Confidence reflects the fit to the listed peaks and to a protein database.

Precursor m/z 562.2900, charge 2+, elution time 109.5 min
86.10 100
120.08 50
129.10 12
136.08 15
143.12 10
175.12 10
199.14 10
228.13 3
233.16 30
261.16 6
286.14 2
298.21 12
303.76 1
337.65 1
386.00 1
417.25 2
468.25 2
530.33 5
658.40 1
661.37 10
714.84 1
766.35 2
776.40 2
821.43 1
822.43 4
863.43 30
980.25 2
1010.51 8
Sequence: IFSDMLLER
Match probability: 90%
Chemical formula: C50H82N12O15S; Calculated monoisotopic mass: 1122.5743 Da; Explained intensity: 73%; Bond coverage: 6 of 8; From protein: RanBD1 domain-containing protein (ran-5, Q21961); Residues: 212-220; Protein's organism: Caenorhabditis elegans; Measured neutral mass: 1122.565 Da; Stretches of unproven order: I1-F2, L7-E8
Matched peaks: 86.10: immonium L/I, 120.08: immonium F, 233.16: a2, 863.43: y7, 175.12: y1, 661.37: y5, 261.16: b2, 530.33: y4, 776.40: y6, 417.25: y3

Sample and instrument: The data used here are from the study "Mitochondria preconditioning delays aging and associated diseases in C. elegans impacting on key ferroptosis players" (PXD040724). Origin (species): Caenorhabditis elegans. Recorded for this sample: material: whole worms; extract: tryptic digest of worm lysate. The proteins were cleaved with trypsin. The measurements were made on Q Exactive.